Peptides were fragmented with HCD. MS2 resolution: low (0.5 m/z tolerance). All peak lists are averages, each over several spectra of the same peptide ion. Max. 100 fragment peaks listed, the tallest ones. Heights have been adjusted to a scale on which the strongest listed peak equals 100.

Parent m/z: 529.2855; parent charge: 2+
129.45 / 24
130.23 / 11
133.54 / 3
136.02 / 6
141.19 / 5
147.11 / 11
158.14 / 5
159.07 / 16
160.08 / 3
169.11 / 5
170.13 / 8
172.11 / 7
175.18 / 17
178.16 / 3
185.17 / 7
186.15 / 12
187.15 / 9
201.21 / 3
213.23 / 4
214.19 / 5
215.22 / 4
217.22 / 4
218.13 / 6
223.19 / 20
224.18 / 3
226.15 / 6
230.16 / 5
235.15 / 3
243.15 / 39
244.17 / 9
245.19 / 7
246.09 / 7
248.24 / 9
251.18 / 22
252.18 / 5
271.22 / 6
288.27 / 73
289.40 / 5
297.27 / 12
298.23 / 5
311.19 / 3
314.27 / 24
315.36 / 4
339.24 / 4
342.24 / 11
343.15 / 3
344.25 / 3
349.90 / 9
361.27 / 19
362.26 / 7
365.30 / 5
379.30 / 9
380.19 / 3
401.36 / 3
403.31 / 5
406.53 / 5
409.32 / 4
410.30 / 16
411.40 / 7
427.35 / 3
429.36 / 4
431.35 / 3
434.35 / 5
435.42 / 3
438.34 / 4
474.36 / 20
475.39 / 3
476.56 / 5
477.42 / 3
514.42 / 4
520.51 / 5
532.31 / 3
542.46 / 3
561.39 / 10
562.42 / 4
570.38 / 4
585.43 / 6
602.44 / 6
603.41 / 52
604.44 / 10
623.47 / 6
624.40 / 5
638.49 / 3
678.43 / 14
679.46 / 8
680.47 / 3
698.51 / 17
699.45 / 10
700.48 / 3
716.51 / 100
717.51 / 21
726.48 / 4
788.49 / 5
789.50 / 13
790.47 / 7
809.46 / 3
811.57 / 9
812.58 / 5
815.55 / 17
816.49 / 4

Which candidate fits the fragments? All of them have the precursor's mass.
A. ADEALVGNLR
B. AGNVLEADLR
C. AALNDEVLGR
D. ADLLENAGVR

Option: B; peptide: AGNVLEADLR. Tally of matched b and y ions: 3 for A, 10 for B, 3 for C and 4 for D.

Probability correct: 0.99
Fragment matches: 175.18 = y1, 288.27 = y2, 403.31 = y3, 474.36 = y4, 603.41 = y5, 716.51 = y6, 815.55 = y7, 243.15 = b3, 342.24 = b4, 158.14 = y1-NH3, 271.22 = y2-NH3, 698.51 = y6-H2O, 226.15 = b3-NH3, 438.34 = b5-NH3, 638.49 = b7-NH3, 314.27 = a4, 475.39 = y4 iso1, 604.44 = y5 iso1, 717.51 = y6 iso1, 816.49 = y7 iso1